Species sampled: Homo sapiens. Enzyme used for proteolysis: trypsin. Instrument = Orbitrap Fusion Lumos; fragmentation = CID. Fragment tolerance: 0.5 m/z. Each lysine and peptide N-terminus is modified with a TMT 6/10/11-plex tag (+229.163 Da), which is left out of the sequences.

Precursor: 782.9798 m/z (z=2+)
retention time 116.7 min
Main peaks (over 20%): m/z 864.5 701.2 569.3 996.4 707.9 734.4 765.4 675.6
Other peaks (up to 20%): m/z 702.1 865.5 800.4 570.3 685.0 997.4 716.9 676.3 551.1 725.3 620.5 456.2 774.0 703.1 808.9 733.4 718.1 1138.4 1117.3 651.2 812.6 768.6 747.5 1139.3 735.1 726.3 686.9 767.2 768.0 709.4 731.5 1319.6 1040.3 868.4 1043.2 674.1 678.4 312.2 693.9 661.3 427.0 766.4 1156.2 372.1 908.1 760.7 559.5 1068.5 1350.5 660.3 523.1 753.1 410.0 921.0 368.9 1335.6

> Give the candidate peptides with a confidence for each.
LLIPVVPGVDSLN
Probability: 99%
Other contenders: none

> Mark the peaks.
* 701.2 = y7
* 800.4 = y8 +V
* 996.4 = y10 +PV
* 456.2 = b2 +LL
* 569.3 = b3 +I
* 765.4 = b5 +PV
* 864.5 = b6 +V
* 1319.6 = b11
* 747.5 = b5-H2O
* 774.0 = parent-H2O(2+)
* 570.3 = b3+i
* 702.1 = y7+i
* 766.4 = b5+i
* 865.5 = b6+i
* 997.4 = y10+i

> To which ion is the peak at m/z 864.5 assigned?
The peak at m/z 864.5 comes from b6, that is, the first 6 residues (LLIPVV), charge 1+.